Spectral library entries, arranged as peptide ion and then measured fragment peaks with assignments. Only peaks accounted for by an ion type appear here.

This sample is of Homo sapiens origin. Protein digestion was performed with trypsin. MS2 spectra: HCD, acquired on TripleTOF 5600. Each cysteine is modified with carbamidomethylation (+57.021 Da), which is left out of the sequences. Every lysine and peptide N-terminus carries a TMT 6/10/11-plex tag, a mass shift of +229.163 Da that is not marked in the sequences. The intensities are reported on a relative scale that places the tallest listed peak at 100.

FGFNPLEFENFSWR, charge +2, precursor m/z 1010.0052
120.081 28 imm(F)
158.093 8 y1-NH3+
159.092 15 imm(W)
175.119 21 y1+
183.149 10 internal-PL-CO
211.144 10 internal-PL
230.170 100 intact tag
246.124 4 internal-SW-CO
249.125 6 internal-EF-CO
262.119 6 internal-FN
274.119 5 internal-SW
277.120 9 internal-EF
340.189 10 internal-PLE
344.173 5 y2-NH3+
349.245 11 a1+
361.199 6 y2+
377.239 15 b1+
434.261 18 b2+
553.338 13 a3+
581.332 8 b3+
667.381 5 a4+
692.315 4 y5-NH3+
695.376 30 b4+
709.341 4 y5+
792.427 4 b5+
1034.547 6 b7+
Confidence: confident, 99%

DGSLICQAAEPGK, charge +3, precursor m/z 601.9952
133.043 10 imm(C(cam))
230.170 100 intact tag
265.678 8 y3++
317.202 8 a1+
376.276 65 y1+
433.297 17 y2+
489.252 14 b3+
530.351 36 y3+
715.420 30 b5+
Confidence: confident, 99%

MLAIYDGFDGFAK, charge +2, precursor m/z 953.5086
120.081 35 imm(F)
136.076 7 imm(Y)
230.171 100 intact tag
333.217 14 a1+
361.212 32 b1+
376.277 17 y1+
446.303 7 a2+
447.315 7 y2+
474.298 28 b2+
517.343 5 a3+
545.336 27 b3+
651.409 8 y4+
658.419 7 b4+
936.503 4 b6+
Confidence: probable, 90%

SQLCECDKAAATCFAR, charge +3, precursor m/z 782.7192
120.081 16 imm(F)
133.043 16 imm(C(cam))
158.092 9 y1-NH3+
175.119 32 y1+
229.129 6 y2-NH3+
230.170 100 intact tag
262.086 6 internal-TC
289.208 11 a1+
290.081 4 internal-CE
317.204 22 b1+
393.226 6 y3+
417.268 12 a2+
427.252 6 b2-H2O+
445.263 34 b2+
530.353 10 a3+
553.258 5 y4+
558.348 19 b3+
565.143 4 internal-CECD
612.843 12 y9++
654.308 4 y5+
690.381 5 a4+
718.380 10 b4+
725.346 7 y6+
740.376 5 b8++
775.894 5 b9++
796.384 10 y7+
847.426 10 b5+
867.419 11 y8+
1122.482 14 b7+
Confidence: confident, 99%